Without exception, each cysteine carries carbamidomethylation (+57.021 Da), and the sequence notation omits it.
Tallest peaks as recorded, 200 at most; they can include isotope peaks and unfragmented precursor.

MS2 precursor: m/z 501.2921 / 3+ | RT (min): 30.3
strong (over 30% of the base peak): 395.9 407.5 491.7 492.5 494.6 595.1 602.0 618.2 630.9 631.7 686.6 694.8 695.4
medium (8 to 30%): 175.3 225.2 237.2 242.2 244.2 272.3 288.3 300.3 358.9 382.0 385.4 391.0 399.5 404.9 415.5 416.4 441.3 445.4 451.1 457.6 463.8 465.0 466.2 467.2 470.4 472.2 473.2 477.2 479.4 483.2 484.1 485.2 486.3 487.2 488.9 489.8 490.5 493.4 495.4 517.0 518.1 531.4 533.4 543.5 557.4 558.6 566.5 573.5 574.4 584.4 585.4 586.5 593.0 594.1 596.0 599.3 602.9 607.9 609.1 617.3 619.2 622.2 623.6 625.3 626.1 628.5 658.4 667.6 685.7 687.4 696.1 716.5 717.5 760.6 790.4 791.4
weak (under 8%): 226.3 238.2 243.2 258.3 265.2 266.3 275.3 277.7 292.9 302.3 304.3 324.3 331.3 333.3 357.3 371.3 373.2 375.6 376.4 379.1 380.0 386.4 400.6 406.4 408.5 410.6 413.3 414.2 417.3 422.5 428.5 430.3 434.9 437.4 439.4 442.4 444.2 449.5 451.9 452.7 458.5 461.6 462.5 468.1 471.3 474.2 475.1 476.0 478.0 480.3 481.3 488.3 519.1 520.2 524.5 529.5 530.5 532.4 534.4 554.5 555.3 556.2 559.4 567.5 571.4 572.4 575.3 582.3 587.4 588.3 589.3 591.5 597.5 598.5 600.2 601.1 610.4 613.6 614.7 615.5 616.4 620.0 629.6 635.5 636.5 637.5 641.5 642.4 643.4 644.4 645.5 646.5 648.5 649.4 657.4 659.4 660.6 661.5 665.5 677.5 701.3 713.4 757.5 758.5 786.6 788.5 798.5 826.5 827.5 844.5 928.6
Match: LQEVSTKPVYIPK (0.99)
Precursor error: -0.5 ppm
Share of listed intensity explained: 14%
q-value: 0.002
From protein: E3 ubiquitin/ISG15 ligase TRIM25 (Trim25, Q6P7B3)
Taxon: Rattus norvegicus
Interpreted peaks: y2 at 244.2, y3 at 357.3, y6 at 716.5, y6 2+ at 358.9, y7 at 844.5, y9 2+ at 517.0, y10 2+ at 566.5, y11 2+ at 630.9, y12 2+ at 694.8, b2 at 242.2, b3 at 371.3, b6 at 658.4, b9 2+ at 491.7, b10 2+ at 573.5, b5 or y10-H2O 2+ at 557.4, b6 iso1 at 659.4

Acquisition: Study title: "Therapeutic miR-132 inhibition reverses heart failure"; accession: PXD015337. The sample was prepared from Rattus norvegicus. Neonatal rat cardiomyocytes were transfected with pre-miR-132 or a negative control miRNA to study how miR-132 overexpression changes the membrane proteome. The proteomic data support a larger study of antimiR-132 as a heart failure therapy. The sample: material: neonatal rat cardiomyocytes, membrane protein fraction. Enzymatic digestion was performed using trypsin. The experiment used Orbitrap Fusion Lumos as its mass spectrometer. Expect fragment mass errors of up to 0.5 m/z.